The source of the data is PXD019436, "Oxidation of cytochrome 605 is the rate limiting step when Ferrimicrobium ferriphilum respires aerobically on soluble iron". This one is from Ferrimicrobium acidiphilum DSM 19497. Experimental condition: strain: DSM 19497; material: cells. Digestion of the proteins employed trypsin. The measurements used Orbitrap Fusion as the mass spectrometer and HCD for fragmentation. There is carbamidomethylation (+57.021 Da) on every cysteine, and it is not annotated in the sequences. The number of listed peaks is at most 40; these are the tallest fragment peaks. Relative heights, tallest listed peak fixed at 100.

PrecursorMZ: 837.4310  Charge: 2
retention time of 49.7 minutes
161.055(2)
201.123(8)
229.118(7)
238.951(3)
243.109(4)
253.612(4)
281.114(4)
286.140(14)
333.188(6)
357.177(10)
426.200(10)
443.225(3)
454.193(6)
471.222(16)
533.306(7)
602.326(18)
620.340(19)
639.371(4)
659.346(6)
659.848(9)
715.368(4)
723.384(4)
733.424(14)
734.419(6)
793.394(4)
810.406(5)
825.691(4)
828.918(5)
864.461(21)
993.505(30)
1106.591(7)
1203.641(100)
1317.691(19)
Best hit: DLGANPIEMISSLASR (confident)
PTMs: none
Theoretical neutral mass: 1672.8454 Da
Precursor error: +1.2 ppm
From protein: Mycothiol-dependent maleylpyruvate isomerase metal-binding domain-containing protein (FEAC_10600, A0A0D8FV24)
Protein positions: 105-120
Organism: Ferrimicrobium acidiphilum
Assigned peaks:
201.123,a2
229.118,b2
243.109,internal GAN
286.140,b3
333.188,y3
357.177,b4
443.225,a5
454.193,b5-17
471.222,b5
533.306,y5
602.326,y11^2+
620.340,y6
659.346,y12^2+
723.384,y14^2+
733.424,y7
810.406,b8
828.918,prec-17^2+
864.461,y8
993.505,y9
1106.591,y10
1203.641,y11
1317.691,y12